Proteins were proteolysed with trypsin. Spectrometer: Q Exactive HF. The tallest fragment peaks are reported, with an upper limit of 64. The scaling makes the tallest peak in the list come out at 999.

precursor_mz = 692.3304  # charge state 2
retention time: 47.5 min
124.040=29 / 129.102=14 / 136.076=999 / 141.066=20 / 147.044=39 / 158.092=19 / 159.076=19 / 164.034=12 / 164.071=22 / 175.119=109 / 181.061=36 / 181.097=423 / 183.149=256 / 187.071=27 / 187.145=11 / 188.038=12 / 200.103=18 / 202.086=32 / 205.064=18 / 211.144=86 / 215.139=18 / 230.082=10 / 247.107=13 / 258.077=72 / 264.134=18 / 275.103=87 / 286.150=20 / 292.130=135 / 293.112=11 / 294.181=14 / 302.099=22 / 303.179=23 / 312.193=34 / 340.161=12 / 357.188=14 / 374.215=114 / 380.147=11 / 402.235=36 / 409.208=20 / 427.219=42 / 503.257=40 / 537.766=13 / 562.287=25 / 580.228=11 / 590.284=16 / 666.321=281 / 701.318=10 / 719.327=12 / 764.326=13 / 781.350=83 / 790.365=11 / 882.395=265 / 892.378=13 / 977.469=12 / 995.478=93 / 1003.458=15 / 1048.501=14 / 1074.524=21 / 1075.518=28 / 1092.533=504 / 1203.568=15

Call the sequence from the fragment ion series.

Precursor (2+) at m/z 692.3304: neutral mass 1382.646 Da.

We read the y series from the C-terminus, starting from water plus a proton (19.018):
y1 175.119: +156.101 = R
y2 303.179: +128.060 = Q
y3 374.215: +71.036 = A
y4 503.257: +129.042 = E
y5 666.321: +163.064 = Y
y6 781.350: +115.029 = D
y7 882.395: +101.045 = T
y8 995.478: +113.083 = L/I
y9 1092.533: +97.055 = P
The last y ion falls 291.12 short of MH+, which corresponds to a gap (could be Q + Y, in either order)

Reading, N- to C-terminus: <gap 291.12>PLTDYEAQR (unresolved stretches are given as masses). L is written for L/I.

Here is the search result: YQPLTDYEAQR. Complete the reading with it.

The gap of 291.12 is YQ, calculated 291.122.
Calculated mass 1382.647 Da; observed 1382.646 Da.

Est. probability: 99%
Explained peaks:
136.076 → imm. Y
158.092 → y1-NH3
175.119 → y1
183.149 → int. PL-CO
187.145 → int. LT-CO
200.103 → int. AQ
211.144 → int. PL
215.139 → int. LT
264.134 → a2
275.103 → b2-NH3
286.150 → y2-NH3
292.130 → b2
293.112 → int. YE
294.181 → int. PLT-H2O
303.179 → y2
312.193 → int. PLT
357.188 → y3-NH3
374.215 → y3
380.147 → int. TDY
427.219 → int. PLTD
503.257 → y4
537.766 → y9-H2O(2+)
590.284 → int. PLTDY
666.321 → y5
701.318 → b6-NH3
719.327 → int. PLTDYE
764.326 → y6-NH3
781.350 → y6
882.395 → y7
977.469 → y8-H2O
995.478 → y8
1074.524 → y9-H2O
1092.533 → y9
1203.568 → y10-NH3